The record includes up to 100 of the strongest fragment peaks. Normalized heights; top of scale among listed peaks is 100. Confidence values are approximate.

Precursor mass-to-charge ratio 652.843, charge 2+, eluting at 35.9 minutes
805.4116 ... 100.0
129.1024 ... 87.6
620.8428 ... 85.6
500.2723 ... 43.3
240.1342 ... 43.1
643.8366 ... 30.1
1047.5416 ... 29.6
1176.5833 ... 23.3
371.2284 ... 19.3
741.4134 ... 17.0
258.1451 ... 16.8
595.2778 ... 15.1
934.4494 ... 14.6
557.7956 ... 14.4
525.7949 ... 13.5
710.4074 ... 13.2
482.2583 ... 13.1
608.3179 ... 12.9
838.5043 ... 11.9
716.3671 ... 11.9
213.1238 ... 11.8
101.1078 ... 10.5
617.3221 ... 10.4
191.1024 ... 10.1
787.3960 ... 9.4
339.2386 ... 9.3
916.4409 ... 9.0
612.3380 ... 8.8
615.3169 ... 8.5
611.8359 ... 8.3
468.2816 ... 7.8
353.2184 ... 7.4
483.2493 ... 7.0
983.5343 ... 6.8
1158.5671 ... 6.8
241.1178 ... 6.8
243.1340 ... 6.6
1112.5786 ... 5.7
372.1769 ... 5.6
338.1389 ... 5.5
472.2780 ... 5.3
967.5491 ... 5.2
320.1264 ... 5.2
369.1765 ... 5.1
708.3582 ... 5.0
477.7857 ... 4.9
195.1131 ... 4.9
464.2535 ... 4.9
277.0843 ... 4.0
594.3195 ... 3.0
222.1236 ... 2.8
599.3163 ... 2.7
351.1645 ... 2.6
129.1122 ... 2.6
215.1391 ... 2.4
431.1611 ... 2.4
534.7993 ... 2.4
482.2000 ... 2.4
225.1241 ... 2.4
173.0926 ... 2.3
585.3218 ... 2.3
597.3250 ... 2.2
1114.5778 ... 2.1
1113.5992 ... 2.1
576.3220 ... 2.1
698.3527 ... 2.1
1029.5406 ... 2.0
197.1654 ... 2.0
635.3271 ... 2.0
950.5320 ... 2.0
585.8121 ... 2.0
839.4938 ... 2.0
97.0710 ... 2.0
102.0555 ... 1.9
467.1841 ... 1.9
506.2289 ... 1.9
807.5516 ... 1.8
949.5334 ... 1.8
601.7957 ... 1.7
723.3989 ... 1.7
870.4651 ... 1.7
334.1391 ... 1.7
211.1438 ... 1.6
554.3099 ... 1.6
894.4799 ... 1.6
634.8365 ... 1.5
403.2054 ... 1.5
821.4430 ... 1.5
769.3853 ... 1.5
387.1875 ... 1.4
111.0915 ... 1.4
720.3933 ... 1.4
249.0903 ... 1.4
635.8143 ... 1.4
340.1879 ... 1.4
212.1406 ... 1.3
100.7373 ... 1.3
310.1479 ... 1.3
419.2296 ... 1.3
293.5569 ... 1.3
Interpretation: KELEPLKEM(ox)TA - firm, 99%
Protein match: MOB kinase activator 3A (MOB3A, Q96BX8)
Species: Homo sapiens
Observed mass: 1303.671 Da
Annotation: {"y2": 191.10, "y3": 338.14, "y4": 467.18, "y5": 595.28, "y6": 708.36, "y7": 805.41, "y7^2": 403.21, "y8": 934.45, "y9": 1047.54, "y10": 1176.58, "b2": 258.15, "b3": 371.23, "b4": 500.27, "b5": 597.33, "b6": 710.41, "b7": 838.50, "b8": 967.55, "b9": 1114.58, "b9^2": 557.80, "b10^2": 608.32, "y2-H2O": 173.09, "y3-H2O": 320.13, "y7-CH4SO": 741.41, "y7-H2O": 787.40, "y8-H2O": 916.44, "y9-H2O": 1029.54, "y10-CH4SO": 1112.58, "y10-H2O": 1158.57, "b2-H2O": 240.13, "b2-NH3": 241.12, "b3-H2O": 353.22, "b4-H2O": 482.26, "b4-NH3": 483.25, "b8-H2O": 949.53, "b8-NH3": 950.53, "b10-H2O^2": 599.32, "a1": 101.11, "a4": 472.28, "parent-CH4SO^2": 620.84, "parent-H2O^2": 643.84, "int PL": 211.14, "int EL-CO": 215.14, "int EL-H2O": 225.12, "int EL": 243.13, "int M(ox)T": 249.09, "int EM(ox)": 277.08, "int PLK": 339.24, "int LEP": 340.19, "int ELE": 372.18, "int EPLK": 468.28, "int KEM(ox)T": 506.23, "int PLKEM(ox)": 615.32, "int PLKEM(ox)T": 716.37, "imm(E)": 102.06}

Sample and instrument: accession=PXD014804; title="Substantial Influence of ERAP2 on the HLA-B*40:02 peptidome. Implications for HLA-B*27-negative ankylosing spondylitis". Sample species: Homo sapiens. There was no protease digestion in this experiment. Fragmentation was carried out by HCD, with Q Exactive as the instrument.